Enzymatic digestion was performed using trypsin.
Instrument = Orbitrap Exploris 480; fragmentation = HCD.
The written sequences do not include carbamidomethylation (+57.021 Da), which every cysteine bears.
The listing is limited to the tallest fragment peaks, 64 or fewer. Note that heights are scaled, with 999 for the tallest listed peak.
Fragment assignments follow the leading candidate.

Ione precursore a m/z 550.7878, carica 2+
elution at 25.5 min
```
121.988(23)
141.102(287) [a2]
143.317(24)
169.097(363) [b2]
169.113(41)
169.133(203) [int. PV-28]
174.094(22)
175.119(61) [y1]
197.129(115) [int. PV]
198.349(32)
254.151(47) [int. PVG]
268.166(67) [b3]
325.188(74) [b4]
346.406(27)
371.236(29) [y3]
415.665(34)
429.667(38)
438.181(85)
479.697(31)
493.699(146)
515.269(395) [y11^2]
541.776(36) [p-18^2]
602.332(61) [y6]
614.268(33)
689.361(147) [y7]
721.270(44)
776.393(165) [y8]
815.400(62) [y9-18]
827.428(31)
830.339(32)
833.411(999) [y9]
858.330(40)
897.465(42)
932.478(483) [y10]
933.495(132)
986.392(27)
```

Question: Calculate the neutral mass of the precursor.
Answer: It comes to 1099.561 Da, via (m/z − 1.00728) × 2.

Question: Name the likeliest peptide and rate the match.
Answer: APVGSSSGSPVR
Reliability: 99%